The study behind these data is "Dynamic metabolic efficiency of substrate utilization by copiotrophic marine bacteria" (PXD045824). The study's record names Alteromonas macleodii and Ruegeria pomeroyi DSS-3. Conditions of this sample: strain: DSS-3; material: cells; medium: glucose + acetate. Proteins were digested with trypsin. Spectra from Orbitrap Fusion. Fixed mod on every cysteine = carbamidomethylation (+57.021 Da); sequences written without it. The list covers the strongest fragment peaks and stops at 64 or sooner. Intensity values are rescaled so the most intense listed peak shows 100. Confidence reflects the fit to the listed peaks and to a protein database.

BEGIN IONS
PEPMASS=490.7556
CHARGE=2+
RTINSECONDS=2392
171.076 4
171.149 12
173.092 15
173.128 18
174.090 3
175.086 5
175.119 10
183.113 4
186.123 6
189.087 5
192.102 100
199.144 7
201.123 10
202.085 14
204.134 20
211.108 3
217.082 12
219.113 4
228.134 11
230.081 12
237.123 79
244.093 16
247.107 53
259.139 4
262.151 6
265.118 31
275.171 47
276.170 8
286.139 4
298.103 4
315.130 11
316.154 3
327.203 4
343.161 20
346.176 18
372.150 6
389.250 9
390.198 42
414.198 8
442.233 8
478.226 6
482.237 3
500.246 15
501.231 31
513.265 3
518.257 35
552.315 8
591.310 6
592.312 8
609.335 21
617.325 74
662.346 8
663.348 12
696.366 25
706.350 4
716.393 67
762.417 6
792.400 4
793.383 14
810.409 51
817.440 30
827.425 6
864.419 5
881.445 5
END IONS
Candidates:
1) YTVVQDAGK, probability 0.99
Modified residues: none
Cleavages seen: 7 of 8
Protein: Xanthine dehydrogenase family protein, large subunit (SPOA0414, Q5LKG7)
Location: 630-638
Fragment ions:
- int VV-CO, 171.149
- int TV-CO, 173.128
- int TV-H2O, 183.113
- y2-H2O, 186.123
- int VV, 199.144
- int TV, 201.123
- y2, 204.134
- int VQ, 228.134
- a2, 237.123
- int QD, 244.093
- b2-H2O, 247.107
- b2, 265.118
- y3, 275.171
- int QDA, 315.130
- int VVQ, 327.203
- int VQD, 343.161
- b3-H2O, 346.176
- int QDAG, 372.150
- y4, 390.198
- int VQDA, 414.198
- prec-NH3++, 482.237
- y5-H2O, 500.246
- y5-NH3, 501.231
- y5, 518.257
- b5, 591.310
- y6, 617.325
- y7, 716.393
- y8, 817.440